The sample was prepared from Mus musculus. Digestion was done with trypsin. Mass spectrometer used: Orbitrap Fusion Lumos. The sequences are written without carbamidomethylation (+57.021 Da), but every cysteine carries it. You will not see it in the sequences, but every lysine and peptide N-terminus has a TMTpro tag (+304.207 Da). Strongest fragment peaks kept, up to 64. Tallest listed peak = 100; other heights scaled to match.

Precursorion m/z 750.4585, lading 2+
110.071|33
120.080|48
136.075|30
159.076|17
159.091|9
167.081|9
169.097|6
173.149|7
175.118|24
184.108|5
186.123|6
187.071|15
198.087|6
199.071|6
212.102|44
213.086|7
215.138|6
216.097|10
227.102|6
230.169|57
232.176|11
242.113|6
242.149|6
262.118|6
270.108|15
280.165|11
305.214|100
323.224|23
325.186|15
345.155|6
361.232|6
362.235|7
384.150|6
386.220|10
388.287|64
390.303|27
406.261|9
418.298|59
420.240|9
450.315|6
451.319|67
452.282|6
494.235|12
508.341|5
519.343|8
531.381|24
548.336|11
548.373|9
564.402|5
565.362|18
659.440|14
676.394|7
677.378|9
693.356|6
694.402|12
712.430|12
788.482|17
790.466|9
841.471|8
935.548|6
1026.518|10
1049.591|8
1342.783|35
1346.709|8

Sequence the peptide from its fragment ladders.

Precursor record: m/z 750.4585 | charge 2+ | neutral mass 1498.902 Da.

y series (read from the C-terminus; start 19.018, water plus a proton):
y1 451.319: +432.301 = K(+304.21)
y2 565.362: +114.043 = N
y3 712.430: +147.068 = F
y4 841.471: +129.041 = E
Last y ion to whole peptide (MH+): 658.44 = residues left unassigned

Stepping through the b ions from the N-terminus, beginning from a proton (1.007):
b1 418.298: +417.291 = L/I with the terminal +304.21
b2 531.381: +113.083 = L/I
b3 659.440: +128.059 = Q
b4 788.482: +129.042 = E
b5 935.548: +147.066 = F
b6 1049.591: +114.043 = N
From the final b ion to the whole peptide (MH+ minus water): 432.31 = K(+304.21)

Match: LLQEFNK, calculated mass 1498.900 Da. The ladders do not distinguish L from I.

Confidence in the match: 0.99
Annotation:
ion	m/z
imm(F)	120.080
whole tag	305.214
a(1)	390.303
b(1)	418.298
y(1)	451.319
b(2)	531.381
y(2)-NH3	548.336
y(2)	565.362
b(3)	659.440
y(3)	712.430
b(4)	788.482
y(4)	841.471
b(5)	935.548
b(6)	1049.591